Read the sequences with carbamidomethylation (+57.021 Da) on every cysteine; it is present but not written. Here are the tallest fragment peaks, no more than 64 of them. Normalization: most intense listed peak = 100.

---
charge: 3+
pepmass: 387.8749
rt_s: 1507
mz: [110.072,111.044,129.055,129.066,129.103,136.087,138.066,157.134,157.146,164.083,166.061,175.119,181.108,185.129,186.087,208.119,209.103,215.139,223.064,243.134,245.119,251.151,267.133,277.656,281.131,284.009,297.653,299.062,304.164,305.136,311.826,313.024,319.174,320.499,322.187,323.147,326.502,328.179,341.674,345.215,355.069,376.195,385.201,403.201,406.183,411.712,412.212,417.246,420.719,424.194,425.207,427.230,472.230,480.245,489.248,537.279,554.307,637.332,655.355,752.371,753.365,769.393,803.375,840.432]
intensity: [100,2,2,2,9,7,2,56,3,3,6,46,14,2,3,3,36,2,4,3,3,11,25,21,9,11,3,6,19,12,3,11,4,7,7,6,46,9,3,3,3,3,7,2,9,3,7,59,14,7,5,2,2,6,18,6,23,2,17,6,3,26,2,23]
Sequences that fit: {"AIHANTHLER": 0.99}
Modifications: none
Share of listed intensity explained: 78%
Cleavages seen: 8 of 9
Species: Homo sapiens
Measured neutral mass: 1160.603 Da
Order not shown by the fragments: A1-I2
Fragment matches:
- imm. H, 110.072
- a2, 157.134
- y1, 175.119
- internal-HA-CO, 181.108
- b2, 185.129
- internal-AN, 186.087
- internal-HA, 209.103
- internal-LE-CO, 215.139
- internal-LE, 243.134
- internal-IH, 251.151
- y4++, 277.656
- y2, 304.164
- y5-H2O++, 319.174
- b3, 322.187
- internal-HAN, 323.147
- y8+++, 326.502
- y5++, 328.179
- y6-H2O++, 376.195
- y6++, 385.201
- y7-H2O++, 411.712
- y7-NH3++, 412.212
- y3, 417.246
- y7++, 420.719
- internal-HANT, 424.194
- y8-H2O++, 480.245
- y8++, 489.248
- y4-NH3, 537.279
- y4, 554.307
- y5, 655.355
- y6-NH3, 752.371
- y6, 769.393
- y7, 840.432

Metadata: The sample material stems from Homo sapiens. The experiment used HCD for fragmentation.